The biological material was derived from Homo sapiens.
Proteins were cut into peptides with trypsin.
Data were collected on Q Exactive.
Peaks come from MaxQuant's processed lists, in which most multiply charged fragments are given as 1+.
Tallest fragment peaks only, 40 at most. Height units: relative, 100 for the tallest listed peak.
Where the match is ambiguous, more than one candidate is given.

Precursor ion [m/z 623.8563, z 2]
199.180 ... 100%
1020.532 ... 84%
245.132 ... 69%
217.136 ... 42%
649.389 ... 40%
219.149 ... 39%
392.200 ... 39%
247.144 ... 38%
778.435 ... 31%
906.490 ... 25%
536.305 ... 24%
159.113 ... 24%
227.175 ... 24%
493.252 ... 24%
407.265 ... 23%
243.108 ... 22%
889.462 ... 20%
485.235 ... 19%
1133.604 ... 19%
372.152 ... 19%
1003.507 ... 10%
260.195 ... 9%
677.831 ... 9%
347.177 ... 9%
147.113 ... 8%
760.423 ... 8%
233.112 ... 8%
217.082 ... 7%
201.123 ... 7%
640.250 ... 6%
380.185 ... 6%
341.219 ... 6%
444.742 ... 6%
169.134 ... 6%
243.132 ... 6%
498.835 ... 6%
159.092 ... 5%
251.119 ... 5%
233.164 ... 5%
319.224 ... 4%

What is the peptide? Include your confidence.
LLNQEIEFLK
Assignment confidence: confident
Alternatives: none found

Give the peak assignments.
199.18,a2
1020.53,y8
649.39,y5
778.44,y6
906.49,y7
536.31,y4
227.18,b2
407.27,y3
243.11,internal NQ
889.46,y7-NH3
485.24,internal LNQE
372.15,internal NQE
1003.51,y8-NH3
260.20,y2
147.11,y1
760.42,y6-H2O
341.22,b3
444.74,y7-H2O^2+
243.13,internal EI

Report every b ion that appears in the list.
b2 and b3.

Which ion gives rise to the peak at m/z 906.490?
m/z 906.490, ion y7, the last 7 residues (QEIEFLK), charge 1+.